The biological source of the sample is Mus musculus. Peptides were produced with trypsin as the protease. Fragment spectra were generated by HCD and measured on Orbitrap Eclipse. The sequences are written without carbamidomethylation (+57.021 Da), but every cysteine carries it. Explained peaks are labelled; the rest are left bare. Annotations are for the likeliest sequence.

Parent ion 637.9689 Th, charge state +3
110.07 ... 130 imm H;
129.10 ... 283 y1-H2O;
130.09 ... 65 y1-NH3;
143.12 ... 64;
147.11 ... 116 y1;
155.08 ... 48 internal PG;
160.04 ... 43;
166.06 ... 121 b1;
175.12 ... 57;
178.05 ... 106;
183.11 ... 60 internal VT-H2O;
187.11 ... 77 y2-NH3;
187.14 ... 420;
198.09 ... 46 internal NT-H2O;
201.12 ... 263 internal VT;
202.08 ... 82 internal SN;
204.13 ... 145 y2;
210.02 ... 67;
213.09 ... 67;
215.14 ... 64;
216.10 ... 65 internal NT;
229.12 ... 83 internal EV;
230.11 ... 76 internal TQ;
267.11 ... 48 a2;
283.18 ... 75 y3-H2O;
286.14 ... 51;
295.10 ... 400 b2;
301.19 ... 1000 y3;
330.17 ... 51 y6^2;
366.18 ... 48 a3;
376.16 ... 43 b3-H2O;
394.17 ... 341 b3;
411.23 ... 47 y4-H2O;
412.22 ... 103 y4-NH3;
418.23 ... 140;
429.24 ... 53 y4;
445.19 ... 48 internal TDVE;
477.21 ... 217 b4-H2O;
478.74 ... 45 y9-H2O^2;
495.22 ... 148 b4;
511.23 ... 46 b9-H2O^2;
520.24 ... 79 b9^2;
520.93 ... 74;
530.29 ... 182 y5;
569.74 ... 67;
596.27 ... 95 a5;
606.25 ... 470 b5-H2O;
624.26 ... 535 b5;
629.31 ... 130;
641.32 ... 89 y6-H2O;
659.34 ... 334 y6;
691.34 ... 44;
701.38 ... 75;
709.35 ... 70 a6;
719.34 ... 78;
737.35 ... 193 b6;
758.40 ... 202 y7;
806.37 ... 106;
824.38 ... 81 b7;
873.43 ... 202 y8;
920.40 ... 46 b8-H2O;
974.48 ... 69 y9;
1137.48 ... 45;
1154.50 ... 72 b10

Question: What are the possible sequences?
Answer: [Formyl]-HEVTEISNTDVETQPGK (highly likely)